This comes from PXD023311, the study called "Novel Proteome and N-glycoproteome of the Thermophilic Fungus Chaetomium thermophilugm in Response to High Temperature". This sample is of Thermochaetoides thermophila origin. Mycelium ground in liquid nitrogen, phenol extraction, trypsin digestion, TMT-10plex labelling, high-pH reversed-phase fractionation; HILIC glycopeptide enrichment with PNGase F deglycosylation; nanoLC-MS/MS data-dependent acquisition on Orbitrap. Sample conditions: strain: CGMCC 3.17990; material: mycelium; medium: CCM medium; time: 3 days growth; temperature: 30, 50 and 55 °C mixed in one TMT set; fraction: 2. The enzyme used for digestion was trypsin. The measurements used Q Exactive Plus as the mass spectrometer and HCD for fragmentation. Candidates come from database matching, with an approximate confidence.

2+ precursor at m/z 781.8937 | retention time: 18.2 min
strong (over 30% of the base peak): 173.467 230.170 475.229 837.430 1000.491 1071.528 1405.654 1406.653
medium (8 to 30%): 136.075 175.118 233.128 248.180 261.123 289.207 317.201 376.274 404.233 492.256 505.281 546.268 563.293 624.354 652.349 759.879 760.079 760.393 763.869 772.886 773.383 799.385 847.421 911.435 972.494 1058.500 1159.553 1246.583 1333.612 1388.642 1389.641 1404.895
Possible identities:
* [TMT6plex]-SSTFQGYAPYGR (99%)
Molecular formula: C68[13C]4H104N17[15N]O21
Precursor mass error: +0.0 ppm
Share of listed intensity explained: 63%
Cleavages seen: 8 of 11
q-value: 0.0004
Protein match: P68 RBP/TagC-like beta-propeller domain-containing protein (CTHT_0065190, G0SG64)
Protein positions: 212-223
Taxon: Chaetomium thermophilum
Precursor neutral mass: 1561.773 Da
Peak assignments: 136.075 Imm-Y; 175.118 y1; 230.170 cleaved tag; 233.128 internal PY-CO; 261.123 internal PY; 289.207 a1; 317.201 b1; 404.233 b2; 475.229 y4-NH3; 492.256 y4; 505.281 b3; 546.268 y5-NH3; 563.293 y5; 624.354 a4; 652.349 b4; 772.886 parent-H2O++; 773.383 parent-NH3++; 837.430 b6; 911.435 y8; 972.494 a7; 1000.491 b7; 1058.500 y9; 1071.528 b8; 1159.553 y10; 1246.583 y11